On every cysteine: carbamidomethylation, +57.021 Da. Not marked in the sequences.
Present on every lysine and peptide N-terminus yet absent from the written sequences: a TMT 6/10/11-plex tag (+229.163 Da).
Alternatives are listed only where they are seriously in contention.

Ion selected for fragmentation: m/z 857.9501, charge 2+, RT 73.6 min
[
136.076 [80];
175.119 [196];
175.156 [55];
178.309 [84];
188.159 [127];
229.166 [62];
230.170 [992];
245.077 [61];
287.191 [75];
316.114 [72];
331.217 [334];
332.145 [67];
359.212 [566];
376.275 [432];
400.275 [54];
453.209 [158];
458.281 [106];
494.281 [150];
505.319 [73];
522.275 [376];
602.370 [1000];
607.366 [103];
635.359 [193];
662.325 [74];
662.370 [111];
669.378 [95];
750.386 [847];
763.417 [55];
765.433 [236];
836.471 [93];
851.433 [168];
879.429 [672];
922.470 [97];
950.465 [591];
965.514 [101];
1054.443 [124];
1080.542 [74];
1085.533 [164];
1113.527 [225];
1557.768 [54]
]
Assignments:
376.275 → y1 +K
505.319 → y2 +E
602.370 → y3 +P
765.433 → y4 +Y
836.471 → y5 +A
965.514 → y6 +E
1080.542 → y7 +D
359.212 → b1 +E
522.275 → b2 +Y
635.359 → b3 +L
750.386 → b4 +D
879.429 → b5 +E
950.465 → b6 +A
1113.527 → b7 +Y
331.217 → a1
494.281 → a2
607.366 → a3
851.433 → a5
922.470 → a6
1085.533 → a7
245.077 → int. DE
316.114 → int. DEA
136.076 → imm Y
230.170 → tag ion
Likeliest peptide: EYLDEAYPEK (99%)
Mods: only the fixed ones
Elemental formula: C73[13C]8H121N13[15N]2O25
Calculated monoisotopic mass: 1713.8867 Da
Error: -0.6 ppm
Matched intensity: 84%
Backbone bonds with an ion: 9 of 9
Organism: Mus musculus
Termini: one end was not made by the enzyme
Order not fixed by the main ion series: none

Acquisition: This sample is of Mus musculus origin. Experimental condition: material: jejunal tissue. Protease: trypsin. Instrument: Orbitrap Fusion Lumos, HCD.